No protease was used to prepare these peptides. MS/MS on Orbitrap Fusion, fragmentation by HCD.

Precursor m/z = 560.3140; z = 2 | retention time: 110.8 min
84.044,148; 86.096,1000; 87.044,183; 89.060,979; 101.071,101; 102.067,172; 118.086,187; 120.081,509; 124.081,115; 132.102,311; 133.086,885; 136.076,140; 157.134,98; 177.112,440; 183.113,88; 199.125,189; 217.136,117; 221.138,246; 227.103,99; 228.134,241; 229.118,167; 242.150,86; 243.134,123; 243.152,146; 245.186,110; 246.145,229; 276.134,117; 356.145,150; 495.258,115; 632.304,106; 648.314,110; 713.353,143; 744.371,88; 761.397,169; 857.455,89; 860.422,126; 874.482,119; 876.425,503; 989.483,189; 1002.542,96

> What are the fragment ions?
- 118.086: y1 +V
- 246.145: y2 +Q
- 648.314: b5
- 761.397: b6 +L
- 874.482: b7 +I
- 1002.542: b8 +Q
- 228.134: y2-H2O
- 229.118: y2-NH3
- 744.371: b6-NH3
- 857.455: b7-NH3
- 157.134: a2
- 84.044: imm(Q-NH3)
- 86.096: imm(L/I)
- 101.071: imm(Q)
- 136.076: imm(Y)

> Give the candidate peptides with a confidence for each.
ALYNWLIQV - firm

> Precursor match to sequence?
The calculated m/z is 560.3135, so the error is +0.9 ppm.